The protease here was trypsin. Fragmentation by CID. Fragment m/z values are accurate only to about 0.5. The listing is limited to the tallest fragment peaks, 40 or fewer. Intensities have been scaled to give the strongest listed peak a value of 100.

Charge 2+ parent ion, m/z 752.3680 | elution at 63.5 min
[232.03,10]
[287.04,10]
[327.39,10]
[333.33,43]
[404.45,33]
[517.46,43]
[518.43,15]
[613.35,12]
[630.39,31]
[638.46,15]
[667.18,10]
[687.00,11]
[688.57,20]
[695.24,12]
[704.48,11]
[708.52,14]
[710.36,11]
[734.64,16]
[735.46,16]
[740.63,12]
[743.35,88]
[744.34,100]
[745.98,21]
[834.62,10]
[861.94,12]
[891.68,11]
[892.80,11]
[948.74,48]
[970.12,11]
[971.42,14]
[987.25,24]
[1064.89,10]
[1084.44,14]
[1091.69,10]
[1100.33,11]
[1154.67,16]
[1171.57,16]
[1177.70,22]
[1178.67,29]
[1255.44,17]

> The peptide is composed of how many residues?
Its length is 13 residues.

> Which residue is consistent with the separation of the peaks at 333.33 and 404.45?
The step is 71.12; alanine (A) has residue mass 71.04 and matches it.

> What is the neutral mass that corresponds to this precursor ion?
Computed: 1502.721 Da. Method: (m/z − 1.00728) × 2.

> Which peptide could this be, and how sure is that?
- YYNDGFNILATGR 0.99

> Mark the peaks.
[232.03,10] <y2>
[287.04,10] <unknown>
[327.39,10] <b2>
[333.33,43] <y3>
[404.45,33] <y4>
[517.46,43] <y5>
[518.43,15] <y5 M+1>
[613.35,12] <b5>
[630.39,31] <y6>
[638.46,15] <unknown>
[667.18,10] <unknown>
[687.00,11] <unknown>
[688.57,20] <unknown>
[695.24,12] <unknown>
[704.48,11] <unknown>
[708.52,14] <unknown>
[710.36,11] <unknown>
[734.64,16] <unknown>
[735.46,16] <unknown>
[740.63,12] <unknown>
[743.35,88] <parent-H2O(2+)>
[744.34,100] <unknown>
[745.98,21] <unknown>
[834.62,10] <unknown>
[861.94,12] <unknown>
[891.68,11] <y8>
[892.80,11] <unknown>
[948.74,48] <y9>
[970.12,11] <unknown>
[971.42,14] <unknown>
[987.25,24] <unknown>
[1064.89,10] <unknown>
[1084.44,14] <unknown>
[1091.69,10] <unknown>
[1100.33,11] <unknown>
[1154.67,16] <b10-NH3>
[1171.57,16] <b10>
[1177.70,22] <y11>
[1178.67,29] <unknown>
[1255.44,17] <unknown>

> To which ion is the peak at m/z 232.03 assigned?
The m/z 232.03 peak is y2, meaning the last 2 residues (GR), charge 1+.

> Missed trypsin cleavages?
No.